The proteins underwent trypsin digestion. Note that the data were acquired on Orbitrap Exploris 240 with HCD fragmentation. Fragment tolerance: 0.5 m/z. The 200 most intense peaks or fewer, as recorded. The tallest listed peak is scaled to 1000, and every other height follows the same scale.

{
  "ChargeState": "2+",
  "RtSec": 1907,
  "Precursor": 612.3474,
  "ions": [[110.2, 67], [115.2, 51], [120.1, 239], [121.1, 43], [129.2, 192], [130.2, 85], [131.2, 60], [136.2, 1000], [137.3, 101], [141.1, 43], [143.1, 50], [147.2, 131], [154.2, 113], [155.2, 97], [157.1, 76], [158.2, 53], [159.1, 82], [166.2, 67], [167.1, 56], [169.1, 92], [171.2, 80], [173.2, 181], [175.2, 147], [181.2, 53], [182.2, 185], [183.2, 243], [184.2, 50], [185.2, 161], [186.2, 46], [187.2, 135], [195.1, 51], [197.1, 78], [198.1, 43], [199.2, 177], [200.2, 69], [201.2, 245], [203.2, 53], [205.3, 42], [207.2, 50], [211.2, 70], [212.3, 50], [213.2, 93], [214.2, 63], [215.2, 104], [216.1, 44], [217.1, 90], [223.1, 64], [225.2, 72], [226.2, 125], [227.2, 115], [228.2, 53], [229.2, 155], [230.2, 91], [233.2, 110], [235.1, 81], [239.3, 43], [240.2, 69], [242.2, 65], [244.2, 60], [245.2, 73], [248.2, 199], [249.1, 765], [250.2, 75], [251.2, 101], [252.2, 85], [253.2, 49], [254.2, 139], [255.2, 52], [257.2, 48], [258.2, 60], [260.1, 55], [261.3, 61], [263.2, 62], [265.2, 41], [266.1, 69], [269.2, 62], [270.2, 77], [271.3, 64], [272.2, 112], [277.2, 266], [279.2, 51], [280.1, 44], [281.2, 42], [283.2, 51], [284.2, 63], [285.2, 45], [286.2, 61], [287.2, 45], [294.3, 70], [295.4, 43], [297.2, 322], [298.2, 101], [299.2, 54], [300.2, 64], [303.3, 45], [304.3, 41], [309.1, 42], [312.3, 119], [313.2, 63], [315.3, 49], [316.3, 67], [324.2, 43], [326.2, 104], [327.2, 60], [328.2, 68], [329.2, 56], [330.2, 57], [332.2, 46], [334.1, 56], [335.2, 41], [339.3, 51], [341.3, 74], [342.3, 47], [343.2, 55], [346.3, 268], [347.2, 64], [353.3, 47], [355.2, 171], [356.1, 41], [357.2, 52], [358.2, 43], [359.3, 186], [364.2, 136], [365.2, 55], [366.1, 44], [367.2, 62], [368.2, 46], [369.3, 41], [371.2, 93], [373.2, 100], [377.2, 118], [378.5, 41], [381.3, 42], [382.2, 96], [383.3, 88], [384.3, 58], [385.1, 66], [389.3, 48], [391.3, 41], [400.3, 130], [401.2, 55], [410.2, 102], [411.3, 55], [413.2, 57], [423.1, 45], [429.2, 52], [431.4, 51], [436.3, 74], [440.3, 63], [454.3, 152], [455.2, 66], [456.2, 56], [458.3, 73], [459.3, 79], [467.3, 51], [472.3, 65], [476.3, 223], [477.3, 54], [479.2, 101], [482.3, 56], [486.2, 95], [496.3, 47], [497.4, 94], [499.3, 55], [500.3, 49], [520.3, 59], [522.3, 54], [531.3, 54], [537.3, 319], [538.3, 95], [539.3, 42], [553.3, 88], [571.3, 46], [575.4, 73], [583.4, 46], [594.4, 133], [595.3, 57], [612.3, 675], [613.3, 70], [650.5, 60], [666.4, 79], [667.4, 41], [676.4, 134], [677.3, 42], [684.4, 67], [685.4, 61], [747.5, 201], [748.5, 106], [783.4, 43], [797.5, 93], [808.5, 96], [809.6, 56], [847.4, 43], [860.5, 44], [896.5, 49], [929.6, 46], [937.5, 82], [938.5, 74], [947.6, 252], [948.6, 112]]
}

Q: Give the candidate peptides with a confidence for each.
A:
* LYSIATVVETK (confidence 0.99)

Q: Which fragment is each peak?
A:
  129.2 y1-H2O
  136.2 immonium Y
  147.2 y1
  248.2 y2
  249.1 a2
  277.2 b2
  346.3 b3-H2O
  359.3 y3-H2O
  364.2 b3
  377.2 y3
  476.3 y4
  676.4 y6
  677.3 y6 iso1
  747.5 y7
  860.5 y8
  929.6 y9-H2O
  947.6 y9
  948.6 y9 iso1